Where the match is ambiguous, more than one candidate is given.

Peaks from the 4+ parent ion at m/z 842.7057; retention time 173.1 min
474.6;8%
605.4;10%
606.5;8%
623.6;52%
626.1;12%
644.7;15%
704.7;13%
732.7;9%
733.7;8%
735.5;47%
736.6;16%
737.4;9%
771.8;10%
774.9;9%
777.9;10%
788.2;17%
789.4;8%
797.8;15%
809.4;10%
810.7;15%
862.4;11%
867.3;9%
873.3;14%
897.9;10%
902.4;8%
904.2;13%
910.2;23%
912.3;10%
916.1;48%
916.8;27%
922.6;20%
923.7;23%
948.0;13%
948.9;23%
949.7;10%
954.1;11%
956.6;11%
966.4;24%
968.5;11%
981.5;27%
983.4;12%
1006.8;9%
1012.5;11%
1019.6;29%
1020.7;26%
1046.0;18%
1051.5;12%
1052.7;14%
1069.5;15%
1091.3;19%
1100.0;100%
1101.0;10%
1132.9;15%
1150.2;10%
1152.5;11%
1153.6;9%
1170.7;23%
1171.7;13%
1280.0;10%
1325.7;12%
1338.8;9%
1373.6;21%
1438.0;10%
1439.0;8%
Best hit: TLASHLPSDFTPAVHASLDKFLANVSTVLTSK (0.99)
Calculated monoisotopic mass: 3366.7824 Da; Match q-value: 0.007; Peptide ends: one end was not made by the enzyme; Stretches of unproven order: T1-L6, P7-D9, N24-V25, S26-K32
Peak labels: b6-H2O (605.4); b6 (623.6); y13 2+ (704.7); y7 (735.5); y7 isotope (736.6); b15 2+ (788.2); y16 2+ (862.4); b17 2+ (867.3); y17 2+ (897.9); y26 3+ (916.1); b9 (922.6); b18 2+ (923.7); y9 (948.9); y9 isotope (949.7); y18 2+ (966.4); b19 2+ (981.5); y10 (1019.6); y20 2+ (1051.5); y21 2+ (1100.0); y11 (1132.9); y22 2+ (1150.2); b11 (1170.7); b11 isotope (1171.7); y12 (1280.0); b13 (1338.8); y26 2+ (1373.6); b14 (1438.0); b14 isotope (1439.0)

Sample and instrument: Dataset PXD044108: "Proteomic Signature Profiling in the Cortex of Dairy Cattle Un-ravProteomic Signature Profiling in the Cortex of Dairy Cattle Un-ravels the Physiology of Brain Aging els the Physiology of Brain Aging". This sample is of Bos taurus origin. The proteins were cleaved with trypsin. Fragmentation was carried out by CID, with LTQ Orbitrap as the instrument. The fragment scans are low resolution (about ±0.5 m/z).